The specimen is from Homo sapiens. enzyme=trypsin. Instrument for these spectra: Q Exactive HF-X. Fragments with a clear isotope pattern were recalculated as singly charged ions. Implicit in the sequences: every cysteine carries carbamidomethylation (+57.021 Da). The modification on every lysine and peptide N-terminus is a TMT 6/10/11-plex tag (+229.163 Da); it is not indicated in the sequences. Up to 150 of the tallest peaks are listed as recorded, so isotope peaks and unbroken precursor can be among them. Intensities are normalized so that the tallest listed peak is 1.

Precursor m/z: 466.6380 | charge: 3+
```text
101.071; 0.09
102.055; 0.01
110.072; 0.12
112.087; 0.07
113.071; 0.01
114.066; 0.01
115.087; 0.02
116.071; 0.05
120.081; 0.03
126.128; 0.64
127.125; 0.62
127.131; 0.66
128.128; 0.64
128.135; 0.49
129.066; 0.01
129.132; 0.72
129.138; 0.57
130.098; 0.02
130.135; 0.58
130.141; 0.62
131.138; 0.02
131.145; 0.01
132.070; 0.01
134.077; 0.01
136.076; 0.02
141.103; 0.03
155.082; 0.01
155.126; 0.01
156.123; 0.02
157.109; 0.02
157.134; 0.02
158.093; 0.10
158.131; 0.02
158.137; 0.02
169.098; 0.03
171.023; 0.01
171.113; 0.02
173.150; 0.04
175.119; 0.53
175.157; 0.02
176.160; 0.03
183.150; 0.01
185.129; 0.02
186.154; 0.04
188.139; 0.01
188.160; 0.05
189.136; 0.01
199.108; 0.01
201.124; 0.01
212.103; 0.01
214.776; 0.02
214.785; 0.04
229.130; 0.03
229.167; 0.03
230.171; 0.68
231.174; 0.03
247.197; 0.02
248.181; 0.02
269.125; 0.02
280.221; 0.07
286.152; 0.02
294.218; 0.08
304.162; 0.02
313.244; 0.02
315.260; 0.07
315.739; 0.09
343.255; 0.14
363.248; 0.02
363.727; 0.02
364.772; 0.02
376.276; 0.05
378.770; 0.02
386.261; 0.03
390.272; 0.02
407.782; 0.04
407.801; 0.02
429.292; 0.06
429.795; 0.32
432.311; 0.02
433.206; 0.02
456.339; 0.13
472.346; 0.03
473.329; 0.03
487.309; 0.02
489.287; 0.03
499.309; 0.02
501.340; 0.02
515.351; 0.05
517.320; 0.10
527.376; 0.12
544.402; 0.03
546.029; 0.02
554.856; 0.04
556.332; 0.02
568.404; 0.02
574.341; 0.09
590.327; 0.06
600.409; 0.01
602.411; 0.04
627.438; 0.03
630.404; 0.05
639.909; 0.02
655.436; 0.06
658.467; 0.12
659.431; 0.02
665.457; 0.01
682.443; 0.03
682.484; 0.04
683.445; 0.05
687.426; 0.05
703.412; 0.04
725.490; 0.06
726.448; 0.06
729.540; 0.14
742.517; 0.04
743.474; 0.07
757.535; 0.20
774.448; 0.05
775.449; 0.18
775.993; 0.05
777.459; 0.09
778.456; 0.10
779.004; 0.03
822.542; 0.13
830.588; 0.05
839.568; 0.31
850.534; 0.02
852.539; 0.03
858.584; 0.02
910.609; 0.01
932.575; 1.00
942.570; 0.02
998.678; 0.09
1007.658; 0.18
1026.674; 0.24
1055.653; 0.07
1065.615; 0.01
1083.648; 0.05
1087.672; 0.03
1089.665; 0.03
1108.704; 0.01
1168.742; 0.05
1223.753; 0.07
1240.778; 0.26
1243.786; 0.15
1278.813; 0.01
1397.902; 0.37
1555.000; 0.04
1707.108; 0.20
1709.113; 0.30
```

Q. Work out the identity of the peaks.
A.
129.132: reporter
230.171: intact tag
127.131: reporter
128.128: reporter
126.128: reporter
130.141: reporter
127.125: reporter
130.135: reporter
129.138: reporter
175.119: y1
128.135: reporter
1397.902: precursor
343.255: b1
456.339: b2
527.376: b3
158.093: y1-NH3
101.071: imm Q
315.260: a1
743.474: y4
112.087: imm R-NH3
1055.653: y7
655.436: b4
726.448: y4-NH3
515.351: y2-NH3
231.174: intact tag iso1
627.438: a4
157.109: y1-H2O
363.727: y4-NH3(2+)
131.138: reporter
942.570: y6
131.145: reporter

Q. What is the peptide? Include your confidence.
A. LLAQPNKR (0.95)

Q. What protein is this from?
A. Mediator of RNA polymerase II transcription subunit 13-like (MED13L, Q71F56), residues 672 to 679.

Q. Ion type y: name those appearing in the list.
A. y1, y4, y6 and y7.